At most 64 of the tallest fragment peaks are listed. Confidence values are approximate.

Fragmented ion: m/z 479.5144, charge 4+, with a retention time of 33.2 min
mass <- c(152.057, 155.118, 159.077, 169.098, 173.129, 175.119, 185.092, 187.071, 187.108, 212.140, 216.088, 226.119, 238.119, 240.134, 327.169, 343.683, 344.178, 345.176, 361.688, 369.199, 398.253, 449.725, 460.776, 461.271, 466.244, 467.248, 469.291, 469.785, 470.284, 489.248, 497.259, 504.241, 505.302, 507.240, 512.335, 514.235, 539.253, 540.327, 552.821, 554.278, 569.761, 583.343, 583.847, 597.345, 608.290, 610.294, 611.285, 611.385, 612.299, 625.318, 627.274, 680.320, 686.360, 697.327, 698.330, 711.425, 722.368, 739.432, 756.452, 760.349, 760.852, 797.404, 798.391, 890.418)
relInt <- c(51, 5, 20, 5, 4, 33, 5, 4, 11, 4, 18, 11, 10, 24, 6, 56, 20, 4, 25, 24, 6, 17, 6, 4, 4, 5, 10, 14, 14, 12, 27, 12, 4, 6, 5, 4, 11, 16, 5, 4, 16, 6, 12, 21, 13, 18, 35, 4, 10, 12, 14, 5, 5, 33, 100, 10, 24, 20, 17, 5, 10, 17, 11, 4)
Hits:
* RLQAAAQKAPSAPQQGHR	0.99
Mods: none
Error: -0.6 ppm
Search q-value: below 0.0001
From protein: Cell division protein FtsZ (ftsZ, Q5LU54)
Protein's organism: Ruegeria pomeroyi
Measured neutral mass: 1914.028 Da
Explained peaks: {"y1": 175.12, "internal-APSA": 327.17, "y6^2+": 361.69, "y3": 369.20, "b3": 398.25, "b9-H2O^2+": 460.78, "b9-NH3^2+": 461.27, "b4": 469.29, "b9^2+": 469.79, "b9^2+ 13C": 470.28, "y9^2+": 489.25, "y4": 497.26, "a5": 512.34, "b5": 540.33, "b11-H2O^2+": 552.82, "b12^2+": 597.35, "y5-NH3": 608.29, "y5": 625.32, "a7": 711.43, "y6": 722.37, "b7": 739.43}

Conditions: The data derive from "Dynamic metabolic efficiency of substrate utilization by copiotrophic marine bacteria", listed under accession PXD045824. Species listed for the study: Alteromonas macleodii and Ruegeria pomeroyi DSS-3. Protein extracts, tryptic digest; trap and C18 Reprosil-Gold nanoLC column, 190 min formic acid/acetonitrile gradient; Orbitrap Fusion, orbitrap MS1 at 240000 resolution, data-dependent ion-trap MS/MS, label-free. Sample conditions: strain: DSS-3; material: cells; medium: glucose + acetate. Proteins were digested with trypsin. What were the spectra measured on? Orbitrap Fusion.